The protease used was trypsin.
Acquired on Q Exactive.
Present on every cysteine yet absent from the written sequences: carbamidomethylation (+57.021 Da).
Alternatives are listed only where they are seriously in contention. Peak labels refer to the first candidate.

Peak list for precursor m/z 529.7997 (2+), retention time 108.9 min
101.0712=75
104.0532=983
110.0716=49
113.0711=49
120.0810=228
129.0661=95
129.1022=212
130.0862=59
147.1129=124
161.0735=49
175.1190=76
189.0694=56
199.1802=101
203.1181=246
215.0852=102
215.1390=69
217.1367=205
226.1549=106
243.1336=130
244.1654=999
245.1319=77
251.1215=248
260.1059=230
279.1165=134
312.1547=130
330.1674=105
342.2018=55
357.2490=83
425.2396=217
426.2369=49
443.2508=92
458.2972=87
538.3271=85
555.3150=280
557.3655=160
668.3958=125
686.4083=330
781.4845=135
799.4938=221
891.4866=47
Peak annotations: 244.1654 is y_2, 104.0532 is Imm-M, 686.4083 is y_6, 260.1059 is b_3, 799.4938 is y_7, 129.1022 is y_1-H2O, 217.1367 is internal ML-CO, 557.3655 is y_5, 781.4845 is y_7-H2O, 243.1336 is internal LE, 312.1547 is internal EVT-H2O, 668.3958 is y_6-H2O, 147.1129 is y_1, 226.1549 is y_2-H2O, 330.1674 is internal EVT, 129.0661 is b_2, 443.2508 is internal LEVT, 458.2972 is y_4, 357.2490 is y_3, 245.1319 is internal ML, 101.0712 is a_2, 215.1390 is internal TI, 130.0862 is y_1-NH3, 189.0694 is internal GM, 342.2018 is internal LEV, 161.0735 is internal GM-CO
Hits: {"AGMLEVTIPK": 0.99}
Modifications: none
Formula: C47H83N11O14S
Error: +0.6 ppm
Order not shown by the fragments: A1-G2